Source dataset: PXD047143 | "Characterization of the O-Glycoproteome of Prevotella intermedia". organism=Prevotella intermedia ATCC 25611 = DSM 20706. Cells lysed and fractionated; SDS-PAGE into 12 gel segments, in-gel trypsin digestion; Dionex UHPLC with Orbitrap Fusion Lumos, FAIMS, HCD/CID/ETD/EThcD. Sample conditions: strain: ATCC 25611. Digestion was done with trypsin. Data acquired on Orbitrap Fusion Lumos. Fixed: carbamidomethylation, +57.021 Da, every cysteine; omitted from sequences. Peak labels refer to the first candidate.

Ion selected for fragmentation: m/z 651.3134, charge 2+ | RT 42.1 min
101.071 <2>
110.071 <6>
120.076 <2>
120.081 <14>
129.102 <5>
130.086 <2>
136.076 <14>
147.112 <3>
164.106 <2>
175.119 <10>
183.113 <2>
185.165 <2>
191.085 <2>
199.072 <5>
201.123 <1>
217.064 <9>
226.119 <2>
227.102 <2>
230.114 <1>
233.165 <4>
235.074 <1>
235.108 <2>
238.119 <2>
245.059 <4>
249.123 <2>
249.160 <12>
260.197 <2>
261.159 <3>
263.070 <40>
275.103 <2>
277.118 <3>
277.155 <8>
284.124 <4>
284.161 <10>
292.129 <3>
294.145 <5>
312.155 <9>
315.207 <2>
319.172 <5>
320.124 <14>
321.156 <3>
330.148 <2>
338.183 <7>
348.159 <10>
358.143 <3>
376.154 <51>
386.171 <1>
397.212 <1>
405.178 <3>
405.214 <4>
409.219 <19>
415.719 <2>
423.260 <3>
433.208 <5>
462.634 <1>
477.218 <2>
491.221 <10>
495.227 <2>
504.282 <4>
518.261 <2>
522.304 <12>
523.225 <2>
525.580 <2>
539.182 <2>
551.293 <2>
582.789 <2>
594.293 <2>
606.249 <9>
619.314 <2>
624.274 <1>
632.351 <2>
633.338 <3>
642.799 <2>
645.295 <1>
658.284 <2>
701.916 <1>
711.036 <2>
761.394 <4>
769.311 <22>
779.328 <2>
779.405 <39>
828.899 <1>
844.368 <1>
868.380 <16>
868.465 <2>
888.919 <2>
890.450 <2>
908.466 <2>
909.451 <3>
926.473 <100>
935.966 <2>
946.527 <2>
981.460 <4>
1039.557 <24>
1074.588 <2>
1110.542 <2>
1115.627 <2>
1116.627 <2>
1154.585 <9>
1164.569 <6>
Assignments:
175.119: y1
338.183: y2
409.219: y3
522.304: y4
779.405: y6
926.473: y7
1039.557: y8
1154.585: y9
263.070: b2
376.154: b3
523.225: b4
321.156: y2-NH3
633.338: y5-NH3
761.394: y6-H2O
908.466: y7-H2O
909.451: y7-NH3
199.072: b2-CH4SO
245.059: b2-H2O
312.155: b3-CH4SO
358.143: b3-H2O
235.074: a2
348.159: a3
495.227: a4
619.314: prec-CH4SO++
642.799: prec-NH3++
233.165: IF-CO internal
235.108: AY internal
249.123: FE-CO internal
261.159: IF internal
277.118: FE internal
405.178: FEQ internal
518.261: IFEQ internal
101.071: Q immonium
120.081: F immonium
136.076: Y immonium
Peptide matches:
#1 M[+15.9949]DIFEQIAYR	confident
Modified residues: oxidation on M1
Calculated mass: 1300.6122 Da
Matched intensity: 63%
Observed mass: 1300.612 Da
Order not shown by the fragments: E5-Q6